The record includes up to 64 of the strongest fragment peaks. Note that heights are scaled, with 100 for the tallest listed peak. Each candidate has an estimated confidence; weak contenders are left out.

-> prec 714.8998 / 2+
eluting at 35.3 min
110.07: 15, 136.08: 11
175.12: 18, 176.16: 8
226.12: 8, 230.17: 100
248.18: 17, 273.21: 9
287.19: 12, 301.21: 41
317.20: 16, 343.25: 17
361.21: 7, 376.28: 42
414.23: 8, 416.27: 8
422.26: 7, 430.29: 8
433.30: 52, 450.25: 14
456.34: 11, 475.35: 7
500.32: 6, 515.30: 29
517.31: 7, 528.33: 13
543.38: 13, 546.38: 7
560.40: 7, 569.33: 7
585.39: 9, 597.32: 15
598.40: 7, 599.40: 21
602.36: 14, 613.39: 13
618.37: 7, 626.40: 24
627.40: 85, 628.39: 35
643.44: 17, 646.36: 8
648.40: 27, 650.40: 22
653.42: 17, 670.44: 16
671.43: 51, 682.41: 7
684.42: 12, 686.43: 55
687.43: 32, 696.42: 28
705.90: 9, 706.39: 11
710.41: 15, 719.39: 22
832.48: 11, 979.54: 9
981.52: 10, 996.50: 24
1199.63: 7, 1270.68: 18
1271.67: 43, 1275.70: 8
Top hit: [TMT6plex]-GYFLGNDGK[TMT6plex]
Probability correct: 99%
Mods: a TMT 6/10/11-plex tag on the N-terminus and a TMT 6/10/11-plex tag on K9; Monoisotopic mass: 1427.7815 Da; Bonds covered: 6 of 8; Species: Rattus norvegicus
Interpreted peaks: 136.08 = imm Y, 230.17 = whole tag, 287.19 = b1, 376.28 = y1, 416.27 = y2-NH3, 422.26 = a2, 433.30 = y2, 450.25 = b2, 569.33 = a3, 597.32 = b3, 682.41 = a4, 705.90 = p-H2O++, 706.39 = p-NH3++, 710.41 = b4, 719.39 = y5, 832.48 = y6, 979.54 = y7, 996.50 = b7

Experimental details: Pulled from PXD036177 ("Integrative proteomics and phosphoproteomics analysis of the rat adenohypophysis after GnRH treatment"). Biological source: Rattus norvegicus. The sample: material: adenohypophysis; multiplexed conditions: negative control and GnRH (gonadorelin) treated. Proteins were proteolysed with trypsin. Setup: Q Exactive HF, HCD.